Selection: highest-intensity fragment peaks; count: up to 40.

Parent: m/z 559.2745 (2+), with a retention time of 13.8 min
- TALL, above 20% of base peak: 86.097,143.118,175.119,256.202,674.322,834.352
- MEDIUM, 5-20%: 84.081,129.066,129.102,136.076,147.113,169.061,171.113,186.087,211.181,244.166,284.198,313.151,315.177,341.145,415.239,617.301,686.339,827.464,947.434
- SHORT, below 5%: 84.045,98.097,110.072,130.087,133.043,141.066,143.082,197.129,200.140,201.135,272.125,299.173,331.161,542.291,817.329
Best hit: [Carbamidomethyl]-LLC[Carbamidomethyl]GGGAAADR
P(correct): 85%
Elemental formula: C44H76N16O16S
Calculated monoisotopic mass: 1116.5346 Da
Explained intensity: 70%
Protein match: Aldehyde dehydrogenase, mitochondrial (Aldh2, P47738)
Measured neutral mass: 1116.534 Da
What each peak is: 86.097 (immonium L/I), 129.066 (internal GA), 133.043 (immonium C(cam)), 143.082 (internal AA), 143.118 (a1), 171.113 (b1), 175.119 (y1), 186.087 (internal GGA), 256.202 (a2), 284.198 (b2), 617.301 (y7), 674.322 (y8), 817.329 (y9-NH3), 834.352 (y9), 947.434 (y10)

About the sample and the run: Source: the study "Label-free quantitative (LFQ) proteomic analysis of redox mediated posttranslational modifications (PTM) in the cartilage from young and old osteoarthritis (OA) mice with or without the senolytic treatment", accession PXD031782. organism=Mus musculus. The sample: strain: C57BL/6; material: knee joint cartilage; health: osteoarthritis (anterior cruciate ligament transection). Digestion of the proteins employed trypsin. MS used: Q Exactive HF.